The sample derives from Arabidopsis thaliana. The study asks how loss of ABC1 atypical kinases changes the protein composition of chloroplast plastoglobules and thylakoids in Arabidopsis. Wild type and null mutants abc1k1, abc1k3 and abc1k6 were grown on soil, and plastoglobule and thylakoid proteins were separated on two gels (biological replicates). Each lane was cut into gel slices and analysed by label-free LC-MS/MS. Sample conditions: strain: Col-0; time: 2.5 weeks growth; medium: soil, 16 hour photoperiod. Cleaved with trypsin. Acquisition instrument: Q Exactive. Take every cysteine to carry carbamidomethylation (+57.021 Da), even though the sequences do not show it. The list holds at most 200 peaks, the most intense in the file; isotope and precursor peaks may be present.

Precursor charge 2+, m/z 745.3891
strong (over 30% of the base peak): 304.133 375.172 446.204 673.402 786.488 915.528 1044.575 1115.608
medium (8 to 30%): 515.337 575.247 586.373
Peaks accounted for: 515.337: y4; 586.373: y5 +A; 673.402: y6 +S; 786.488: y7 +I; 915.528: y8 +E; 1044.575: y9 +E; 1115.608: y10 +A; 304.133: b2 +[Formyl]-QF; 375.172: b3 +A; 446.204: b4 +A; 575.247: b5 +E
Peptide: [Formyl]-QFAAEEISAQVLR
Chance of being right: 0.90
Mods: formylation on the N-terminus | Elemental formula: C65H104N18O22 | Mass error: +4.3 ppm | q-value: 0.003 | Measured neutral mass: 1488.764 Da | Stretches of unproven order: Q1-F2, Q10-R13